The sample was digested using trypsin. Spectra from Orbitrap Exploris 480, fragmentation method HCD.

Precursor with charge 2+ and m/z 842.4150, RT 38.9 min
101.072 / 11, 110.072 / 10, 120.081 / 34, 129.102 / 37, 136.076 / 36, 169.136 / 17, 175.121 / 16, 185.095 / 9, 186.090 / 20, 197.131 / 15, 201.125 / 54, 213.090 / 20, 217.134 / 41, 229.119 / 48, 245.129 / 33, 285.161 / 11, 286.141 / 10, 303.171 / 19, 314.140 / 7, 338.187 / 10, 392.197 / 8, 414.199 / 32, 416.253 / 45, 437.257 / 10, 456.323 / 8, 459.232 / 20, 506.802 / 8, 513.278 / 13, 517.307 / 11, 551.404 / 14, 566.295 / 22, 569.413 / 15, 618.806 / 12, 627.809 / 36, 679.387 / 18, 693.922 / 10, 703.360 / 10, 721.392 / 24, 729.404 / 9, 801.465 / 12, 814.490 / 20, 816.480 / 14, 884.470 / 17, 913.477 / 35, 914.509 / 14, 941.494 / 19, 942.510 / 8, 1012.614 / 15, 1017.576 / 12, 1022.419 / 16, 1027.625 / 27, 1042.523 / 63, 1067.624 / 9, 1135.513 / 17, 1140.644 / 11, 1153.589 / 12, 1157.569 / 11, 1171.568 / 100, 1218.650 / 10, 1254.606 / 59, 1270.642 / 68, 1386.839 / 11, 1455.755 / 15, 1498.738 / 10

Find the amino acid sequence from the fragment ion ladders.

In neutral form, the 2+ precursor at m/z 842.4150 has a mass of 1682.815 Da.

y ions read from the C-terminal end; the starting point is water plus a proton (19.018):
y1 175.121: +156.103 = R
y2 338.187: +163.066 = Y
y3 437.257: +99.070 = V
y4 566.295: +129.038 = E
y5 679.387: +113.092 = L/I
y7 913.477: +234.090 = a gap, perhaps A + Y, or F + S
y8 1042.523: +129.046 = E
y9 1171.568: +129.045 = E
y10 1270.642: +99.074 = V
Step from the final y ion to the whole peptide (MH+): 413.18 = a gap that this step does not resolve

The b-ion series, read from the N-terminus, with a start of 1.007 (one proton):
b2 229.119: +228.112 = a gap, perhaps D + L/I, or E + V, or M + P
b3 286.141: +57.022 = G
b4 414.199: +128.058 = Q
b5 513.278: +99.079 = V

Together the steps give (228.112 Da)GQVEE(234.090 Da)LEVYR, with each open stretch written as its mass. Mass does not tell L from I, so L stands for either.

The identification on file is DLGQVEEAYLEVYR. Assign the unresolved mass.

- DL: calculated 228.111, observed 228.112
- AY: calculated 234.100, observed 234.090
The whole peptide comes to 1682.815 Da, against 1682.815 measured.

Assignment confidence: high, 90%
Fragment assignments:
175.121 → y1 +R
338.187 → y2 +Y
437.257 → y3 +V
566.295 → y4 +E
679.387 → y5 +L
913.477 → y7 +AY
1042.523 → y8 +E
1171.568 → y9 +E
1270.642 → y10 +V
229.119 → b2 +DL
286.141 → b3 +G
414.199 → b4 +Q
513.278 → b5 +V
201.125 → a2
101.072 → immonium Q
136.076 → immonium Y
Likely also present: ILKTIPVFDPFPDTGYGFTPATK, 3+, precursor 842.45. Ions: y4 416.253, b4 456.323, y7 721.392, b9 1027.625, y12 1254.606, y14 1498.738